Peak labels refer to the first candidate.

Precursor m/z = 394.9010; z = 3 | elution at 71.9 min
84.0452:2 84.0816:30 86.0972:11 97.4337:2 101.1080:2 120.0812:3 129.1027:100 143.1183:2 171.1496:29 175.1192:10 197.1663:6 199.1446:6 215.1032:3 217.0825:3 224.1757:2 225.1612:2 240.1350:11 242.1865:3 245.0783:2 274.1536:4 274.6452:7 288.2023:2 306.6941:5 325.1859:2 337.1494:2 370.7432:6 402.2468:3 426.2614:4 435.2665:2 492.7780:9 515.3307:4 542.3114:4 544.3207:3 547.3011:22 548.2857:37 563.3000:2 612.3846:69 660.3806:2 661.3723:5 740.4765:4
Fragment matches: 84.05 [immonium E-H2O], 84.08 [immonium K-NH3], 86.10 [immonium L/I], 101.11 [immonium K], 171.15 [a2], 175.12 [y1], 199.14 [b2], 288.20 [y2], 306.69 [y5++], 325.19 [int. PLN], 370.74 [y6++], 402.25 [y3], 426.26 [y7-H2O++], 435.27 [y7++], 492.78 [y8++], 515.33 [y4], 542.31 [y9++], 612.38 [y5], 740.48 [y6]
Plausible peptides:
1) VVDEKPLNIR (confident)
Chemical formula: C52H91N15O16 | Theoretical neutral mass: 1181.6768 Da | Precursor mass error: +3.7 ppm | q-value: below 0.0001 | From protein: Apoptotic chromatin condensation inducer in the nucleus (Acin1, Q9JIX8) | Protein's organism: Mus musculus | Residues the ladder does not order: none

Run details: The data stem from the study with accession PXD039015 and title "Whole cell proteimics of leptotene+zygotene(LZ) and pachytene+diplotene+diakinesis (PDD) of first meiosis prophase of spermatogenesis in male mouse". The sample was taken from Mus musculus. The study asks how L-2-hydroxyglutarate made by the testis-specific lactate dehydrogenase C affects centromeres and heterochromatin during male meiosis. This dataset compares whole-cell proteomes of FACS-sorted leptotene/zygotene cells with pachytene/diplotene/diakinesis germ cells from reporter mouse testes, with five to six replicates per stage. Peptides were produced with trypsin as the protease. Mass spectrometer: Q Exactive Plus. Fragmentation method: HCD.